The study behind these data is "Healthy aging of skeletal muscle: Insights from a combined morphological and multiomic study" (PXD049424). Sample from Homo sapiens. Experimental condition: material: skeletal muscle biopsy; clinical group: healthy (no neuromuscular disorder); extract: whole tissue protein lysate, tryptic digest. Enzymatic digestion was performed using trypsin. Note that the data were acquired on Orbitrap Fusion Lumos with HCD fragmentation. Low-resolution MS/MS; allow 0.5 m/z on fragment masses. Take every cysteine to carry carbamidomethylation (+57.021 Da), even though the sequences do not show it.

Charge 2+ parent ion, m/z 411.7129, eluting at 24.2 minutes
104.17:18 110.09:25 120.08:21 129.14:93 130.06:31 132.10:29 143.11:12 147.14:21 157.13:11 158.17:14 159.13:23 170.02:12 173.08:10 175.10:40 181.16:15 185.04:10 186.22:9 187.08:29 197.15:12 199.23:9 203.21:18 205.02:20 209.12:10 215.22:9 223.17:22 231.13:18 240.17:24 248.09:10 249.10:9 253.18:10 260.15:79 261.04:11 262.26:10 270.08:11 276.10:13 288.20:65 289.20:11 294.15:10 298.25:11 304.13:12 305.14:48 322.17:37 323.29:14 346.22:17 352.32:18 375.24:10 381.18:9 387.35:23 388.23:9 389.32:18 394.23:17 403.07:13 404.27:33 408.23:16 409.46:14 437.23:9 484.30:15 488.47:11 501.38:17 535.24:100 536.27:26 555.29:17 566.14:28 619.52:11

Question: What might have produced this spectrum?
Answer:
  TWMVGTK: probable
  SSISCLR: outside chance
More than one sequence is compatible with the scan.

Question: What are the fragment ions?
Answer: {"104.17": "immonium M", "129.14": "y1-H2O", "147.14": "y1", "159.13": "immonium W", "248.09": "y2", "260.15": "a2", "270.08": "b2-H2O", "288.20": "b2", "305.14": "y3", "404.27": "y4", "535.24": "y5", "536.27": "y5+i"}

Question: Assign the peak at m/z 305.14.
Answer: Assignment for m/z 305.14: y3, i.e. the last 3 residues (GTK), charge 1+.

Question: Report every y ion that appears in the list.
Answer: y1, y2, y3, y4 and y5.

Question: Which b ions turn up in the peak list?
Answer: b2.

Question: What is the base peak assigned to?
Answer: m/z 535.24 is labelled y5, which refers to the last 5 residues (MVGTK), charge 1+.